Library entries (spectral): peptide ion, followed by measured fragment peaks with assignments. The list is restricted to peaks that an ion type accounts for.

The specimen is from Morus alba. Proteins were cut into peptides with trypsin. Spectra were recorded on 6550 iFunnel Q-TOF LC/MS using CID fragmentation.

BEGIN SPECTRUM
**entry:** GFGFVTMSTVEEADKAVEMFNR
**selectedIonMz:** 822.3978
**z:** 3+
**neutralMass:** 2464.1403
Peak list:
1. 72.081/0.429 V immonium
2. 120.080/0.446 F immonium
3. 177.102/0.735 a2
4. 205.097/0.793 b2
5. 262.119/0.749 b3
6. 304.167/0.138 internal GFV
7. 381.190/0.518 a4
8. 409.183/0.327 b4
9. 480.262/0.141 a5
10. 490.239/0.106 b5-H2O
11. 508.255/0.230 b5
12. 567.262/0.113 y4
13. 696.313/0.126 y5
14. 722.337/0.124 b7-H2O
15. 769.378/0.139 y13²⁺
16. 795.379/0.184 y6
17. 816.382/0.093 parent-H2O³⁺
18. 816.723/0.187 parent-NH3³⁺
19. 819.898/0.136 y14²⁺
20. 863.397/0.331 y15²⁺
21. 866.418/0.093 y7
22. 928.928/0.248 y16²⁺
23. 929.430/0.331 y16²⁺ isotope
24. 970.946/0.124 y17-NH3²⁺
25. 979.447/1.000 y17²⁺
26. 1028.983/0.387 y18²⁺
27. 1029.490/0.627 y18²⁺ isotope
28. 1131.040/0.228 y20²⁺
29. 1131.540/0.345 y20²⁺ isotope
END SPECTRUM
ID confidence: 90%

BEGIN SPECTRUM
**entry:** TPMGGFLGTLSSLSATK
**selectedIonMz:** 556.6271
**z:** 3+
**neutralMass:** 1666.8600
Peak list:
1. 70.066/0.210 P immonium
2. 86.095/1.000 L/I immonium
3. 120.081/0.087 F immonium
4. 147.109/0.140 y1
5. 199.104/0.105 b2
6. 248.158/0.170 y2
7. 319.196/0.154 y3
8. 403.729/0.089 y8²⁺
9. 406.225/0.100 y4
10. 519.311/0.160 y5
11. 550.623/0.598 parent-H2O³⁺
12. 591.256/0.181 b6
13. 606.341/0.247 y6
14. 669.854/0.092 y14²⁺
15. 693.375/0.587 y7
16. 726.885/0.136 y15-NH3²⁺
17. 774.910/0.086 y16-H2O²⁺
18. 806.456/0.208 y8
19. 844.397/0.251 b9-H2O
20. 862.411/0.313 b9
END SPECTRUM
ID confidence: 99%

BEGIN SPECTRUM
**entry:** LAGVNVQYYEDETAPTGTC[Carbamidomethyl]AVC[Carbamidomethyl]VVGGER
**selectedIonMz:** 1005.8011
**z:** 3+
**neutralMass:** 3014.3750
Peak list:
1. 74.059/0.064 T immonium
2. 87.054/0.090 N immonium
3. 102.053/0.070 E immonium
4. 136.074/0.056 Y immonium
5. 171.112/0.048 internal AV
6. 175.117/0.096 y1
7. 245.075/0.172 internal ED
8. 341.217/0.080 b4
9. 361.178/0.067 y3
10. 418.201/0.353 y4
11. 517.272/0.135 y5
12. 554.330/0.145 b6
13. 616.336/0.131 y6
14. 674.805/0.048 y13-NH3²⁺
15. 682.388/0.109 b7
16. 722.834/0.105 y14-H2O²⁺
17. 723.339/0.114 y14-NH3²⁺
18. 731.839/1.000 y14²⁺
19. 767.359/0.119 y15²⁺
20. 776.370/0.204 y7
21. 817.875/0.070 y16²⁺
22. 845.446/0.094 b8
23. 875.432/0.088 y8
24. 1085.951/0.054 y20²⁺
25. 1106.502/0.089 y10
26. 1207.552/0.050 y11
27. 1208.552/0.068 y11 isotope
28. 1231.532/0.083 y22²⁺
29. 1252.562/0.077 b11
30. 1264.569/0.070 y12
31. 1365.608/0.059 y13
32. 1381.601/0.072 b12
33. 1462.668/0.207 y14
34. 1553.706/0.160 b14
END SPECTRUM
ID confidence: 99%

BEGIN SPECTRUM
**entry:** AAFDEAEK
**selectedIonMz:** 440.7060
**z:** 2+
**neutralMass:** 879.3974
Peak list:
1. 115.086/0.747 a2
2. 120.080/0.456 F immonium
3. 129.103/0.116 y1-H2O
4. 143.081/1.000 b2
5. 263.104/0.049 internal FD
6. 290.152/0.065 b3
7. 330.127/0.029 internal EAE
8. 369.667/0.125 y6²⁺
9. 405.184/0.060 b4
10. 476.238/0.041 y4
11. 591.258/0.292 y5
12. 738.328/0.794 y6
13. 809.362/0.122 y7
END SPECTRUM
ID confidence: 95%

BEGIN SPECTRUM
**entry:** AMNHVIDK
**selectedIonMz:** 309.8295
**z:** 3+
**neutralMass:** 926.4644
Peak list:
1. 72.079/0.259 V immonium
2. 74.059/0.143 y1²⁺
3. 84.079/0.238 K-NH3 immonium
4. 86.095/0.515 L/I immonium
5. 104.050/0.092 M immonium
6. 129.101/0.106 y1-H2O
7. 147.111/1.000 y1
8. 175.090/0.819 a2
9. 262.136/0.228 y2
10. 306.173/0.141 y5²⁺
11. 354.684/0.191 y6-NH3²⁺
12. 363.201/0.526 y6²⁺
13. 375.222/0.110 y3
14. 420.208/0.197 y7-NH3²⁺
15. 428.722/0.461 y7²⁺
16. 474.289/0.141 y4
17. 482.211/0.096 internal MNHV
END SPECTRUM
ID confidence: 99%